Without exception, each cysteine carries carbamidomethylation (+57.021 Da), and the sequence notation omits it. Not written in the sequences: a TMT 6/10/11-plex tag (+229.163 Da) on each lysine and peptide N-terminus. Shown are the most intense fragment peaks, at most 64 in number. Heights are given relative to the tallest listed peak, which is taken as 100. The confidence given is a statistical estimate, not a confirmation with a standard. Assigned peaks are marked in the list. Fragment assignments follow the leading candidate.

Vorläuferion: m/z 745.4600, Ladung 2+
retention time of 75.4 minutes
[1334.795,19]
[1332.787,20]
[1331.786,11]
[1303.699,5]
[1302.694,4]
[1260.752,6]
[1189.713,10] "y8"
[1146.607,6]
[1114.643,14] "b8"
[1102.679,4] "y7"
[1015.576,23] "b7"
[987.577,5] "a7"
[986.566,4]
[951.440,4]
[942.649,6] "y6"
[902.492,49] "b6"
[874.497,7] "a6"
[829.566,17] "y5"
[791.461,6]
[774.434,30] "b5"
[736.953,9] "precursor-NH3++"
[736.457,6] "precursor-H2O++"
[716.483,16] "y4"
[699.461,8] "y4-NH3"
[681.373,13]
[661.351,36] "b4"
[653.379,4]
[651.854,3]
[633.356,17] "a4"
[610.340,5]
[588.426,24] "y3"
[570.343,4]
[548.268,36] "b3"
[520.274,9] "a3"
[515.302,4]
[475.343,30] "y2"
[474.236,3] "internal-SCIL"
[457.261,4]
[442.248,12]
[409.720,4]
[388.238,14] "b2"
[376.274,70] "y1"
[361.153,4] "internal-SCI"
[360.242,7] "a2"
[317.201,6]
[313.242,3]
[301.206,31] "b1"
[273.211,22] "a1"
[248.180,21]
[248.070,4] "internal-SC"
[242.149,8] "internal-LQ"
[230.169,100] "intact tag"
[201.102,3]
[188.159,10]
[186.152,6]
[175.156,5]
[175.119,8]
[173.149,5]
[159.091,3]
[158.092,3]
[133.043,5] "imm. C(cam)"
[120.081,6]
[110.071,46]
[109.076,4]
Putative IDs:
* ASCILQLVK (prob. 0.99)
Elemental formula: C61[13C]8H122N14[15N]2O17S
Error: -3.3 ppm
Explained intensity: 70%
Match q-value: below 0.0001
Neutral mass: 1488.905 Da

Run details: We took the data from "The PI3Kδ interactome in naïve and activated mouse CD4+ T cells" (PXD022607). Species of origin: Mus musculus. The digesting enzyme was trypsin. The mass spectrometer used was Q Exactive Plus, with HCD as the fragmentation method.